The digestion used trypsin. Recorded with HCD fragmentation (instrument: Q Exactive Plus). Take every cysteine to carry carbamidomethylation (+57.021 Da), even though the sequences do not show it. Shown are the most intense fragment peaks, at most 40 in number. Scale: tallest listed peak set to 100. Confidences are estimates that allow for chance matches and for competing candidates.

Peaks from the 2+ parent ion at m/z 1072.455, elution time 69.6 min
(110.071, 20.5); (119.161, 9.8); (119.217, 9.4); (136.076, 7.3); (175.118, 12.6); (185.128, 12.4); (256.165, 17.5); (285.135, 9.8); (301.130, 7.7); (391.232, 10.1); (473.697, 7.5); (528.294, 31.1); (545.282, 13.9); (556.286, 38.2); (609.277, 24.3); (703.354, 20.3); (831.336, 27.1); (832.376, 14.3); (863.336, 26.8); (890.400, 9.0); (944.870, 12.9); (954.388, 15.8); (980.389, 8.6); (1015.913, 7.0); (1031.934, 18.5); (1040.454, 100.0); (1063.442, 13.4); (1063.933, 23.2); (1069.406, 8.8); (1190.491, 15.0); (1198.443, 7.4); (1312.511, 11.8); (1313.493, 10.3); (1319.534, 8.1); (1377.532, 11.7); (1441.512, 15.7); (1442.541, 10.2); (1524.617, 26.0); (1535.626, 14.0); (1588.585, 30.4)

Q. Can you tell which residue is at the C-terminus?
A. Arginine, written R.

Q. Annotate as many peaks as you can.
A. {"y1+": 175.118, "y4+": 609.277, "y7+": 954.388, "y8+": 1069.406, "y9+": 1198.443, "y10+": 1312.511, "y12+": 1588.585, "y13++": 863.336, "y14++": 944.870, "y15++": 980.389, "y16++": 1015.913, "b2+": 185.128, "b3+": 256.165, "b5+": 556.286, "b6+": 703.354, "b10+": 1190.491, "b11+": 1319.534, "b13+": 1535.626, "y4-CH4SO+": 545.282, "y7-CH4SO+": 890.400, "y12-CH4SO+": 1524.617, "y13-CH4SO++": 831.336, "p-CH4SO++": 1040.454, "p-H2O++": 1063.442, "p-NH3++": 1063.933, "int(HF)": 285.135, "int(YH)": 301.130, "H immonium": 110.071, "Y immonium": 136.076}

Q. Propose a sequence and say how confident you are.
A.
1. LAAYHFENEDETDWM(ox)TR (confidence 99%)

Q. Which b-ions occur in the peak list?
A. b2, b3, b5, b6, b10, b11 and b13.

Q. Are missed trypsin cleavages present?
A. Zero.

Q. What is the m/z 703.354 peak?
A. Ion b6+ is the peak at m/z 703.354: the first 6 residues (LAAYHF), charge 1+.

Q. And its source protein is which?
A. (S)-coclaurine N-methyltransferase (AXG93_4461s1590, A0A176WPY3), residues 238 to 254.